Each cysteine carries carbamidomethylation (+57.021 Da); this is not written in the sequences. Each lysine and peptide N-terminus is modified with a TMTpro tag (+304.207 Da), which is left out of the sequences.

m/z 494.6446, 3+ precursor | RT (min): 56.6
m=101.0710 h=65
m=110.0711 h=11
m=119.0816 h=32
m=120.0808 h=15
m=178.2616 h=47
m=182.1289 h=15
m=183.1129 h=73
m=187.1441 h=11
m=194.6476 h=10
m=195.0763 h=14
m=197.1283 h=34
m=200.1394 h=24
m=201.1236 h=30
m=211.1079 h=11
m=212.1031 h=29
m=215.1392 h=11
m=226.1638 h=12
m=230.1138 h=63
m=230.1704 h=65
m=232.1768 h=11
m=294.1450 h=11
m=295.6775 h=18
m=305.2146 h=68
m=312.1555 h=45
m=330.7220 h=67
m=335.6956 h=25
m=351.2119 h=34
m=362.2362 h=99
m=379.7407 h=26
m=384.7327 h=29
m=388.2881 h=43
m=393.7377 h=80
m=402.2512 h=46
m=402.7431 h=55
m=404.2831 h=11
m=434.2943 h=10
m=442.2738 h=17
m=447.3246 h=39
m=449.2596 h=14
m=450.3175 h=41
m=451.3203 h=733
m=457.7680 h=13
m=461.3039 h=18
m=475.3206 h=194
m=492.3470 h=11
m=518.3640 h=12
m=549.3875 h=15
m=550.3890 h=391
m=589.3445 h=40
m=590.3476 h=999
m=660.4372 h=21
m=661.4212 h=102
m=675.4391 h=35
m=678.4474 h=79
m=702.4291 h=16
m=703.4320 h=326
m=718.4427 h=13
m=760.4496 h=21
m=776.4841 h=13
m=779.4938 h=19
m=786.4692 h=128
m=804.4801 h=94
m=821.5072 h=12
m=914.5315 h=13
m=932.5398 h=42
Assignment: GIDLTQVK (prob. 99%)
Mods: only the fixed ones | Elemental formula: C54[13C]14H118N12[15N]4O19 | Monoisotopic mass: 1480.9110 Da | Explained intensity: 77% | Backbone bonds with an ion: 7 of 7 | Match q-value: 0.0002 | From protein: Dihydrolipoyllysine-residue acetyltransferase component of pyruvate dehydrogenase complex, mitochondrial (Dlat, Q8BMF4) | Protein positions: 364-371 | Species: Mus musculus | Observed mass: 1480.912 Da
Peak assignments:
- y1 +K, 451.3203
- y1 2+, 226.1638
- y2 +V, 550.3890
- y3 +Q, 678.4474
- y4 +T, 779.4938
- b1 +G, 362.2362
- b2 +I, 475.3206
- b3 +D, 590.3476
- b4 +L, 703.4320
- b5 +T, 804.4801
- b6 +Q, 932.5398
- y1-NH3, 434.2943
- y3-H2O, 660.4372
- y3-NH3, 661.4212
- b5-H2O, 786.4692
- b6-H2O, 914.5315
- a2, 447.3246
- a4, 675.4391
- a5, 776.4841
- int(LT-CO), 187.1441
- int(LT-H2O), 197.1283
- int(TQ-H2O), 212.1031
- int(LT), 215.1392
- int(TQ), 230.1138
- imm Q, 101.0710
- whole tag, 305.2146

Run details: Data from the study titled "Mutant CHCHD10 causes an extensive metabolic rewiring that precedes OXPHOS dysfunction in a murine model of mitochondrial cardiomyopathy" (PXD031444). Sample from Mus musculus. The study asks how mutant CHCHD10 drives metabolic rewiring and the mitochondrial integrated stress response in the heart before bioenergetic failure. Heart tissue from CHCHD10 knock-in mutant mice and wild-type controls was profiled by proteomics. Conditions of this sample: material: heart. The peptides result from digestion with trypsin. The instrument was Orbitrap Fusion Lumos, and the fragmentation method was HCD.